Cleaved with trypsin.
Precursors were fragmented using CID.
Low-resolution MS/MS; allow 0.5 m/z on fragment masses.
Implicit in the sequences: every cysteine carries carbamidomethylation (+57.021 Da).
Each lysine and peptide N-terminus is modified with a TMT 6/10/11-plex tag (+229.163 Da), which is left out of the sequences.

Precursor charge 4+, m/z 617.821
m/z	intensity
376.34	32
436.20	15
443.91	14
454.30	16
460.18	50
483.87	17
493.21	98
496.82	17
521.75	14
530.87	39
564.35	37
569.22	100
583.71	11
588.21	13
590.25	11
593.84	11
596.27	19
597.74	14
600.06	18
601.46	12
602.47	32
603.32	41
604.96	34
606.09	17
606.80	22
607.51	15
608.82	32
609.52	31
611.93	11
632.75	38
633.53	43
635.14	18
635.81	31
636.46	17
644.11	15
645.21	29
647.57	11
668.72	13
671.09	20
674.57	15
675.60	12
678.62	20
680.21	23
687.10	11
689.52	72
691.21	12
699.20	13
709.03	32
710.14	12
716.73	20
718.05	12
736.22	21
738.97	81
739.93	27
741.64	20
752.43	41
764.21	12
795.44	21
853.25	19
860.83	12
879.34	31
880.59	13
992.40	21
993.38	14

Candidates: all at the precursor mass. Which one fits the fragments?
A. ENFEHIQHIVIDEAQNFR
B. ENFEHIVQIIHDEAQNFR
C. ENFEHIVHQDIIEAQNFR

Final answer: A, ENFEHIQHIVIDEAQNFR.

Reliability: 99%
Peaks accounted for: [(569.22, "b12+++"), (493.21, "b10+++"), (738.97, "b10++"), (689.52, "b9++"), (460.18, "b9+++"), (603.32, "y10++ or b3-NH3"), (530.87, "b11+++"), (632.75, "b8++"), (564.35, "y4"), (879.34, "y7"), (635.81, "b14+++"), (992.40, "y8"), (795.44, "b11++"), (853.25, "b12++"), (635.14, "y5"), (436.20, "y3"), (993.38, "y8 isotope"), (443.91, "b5++"), (764.21, "y6")]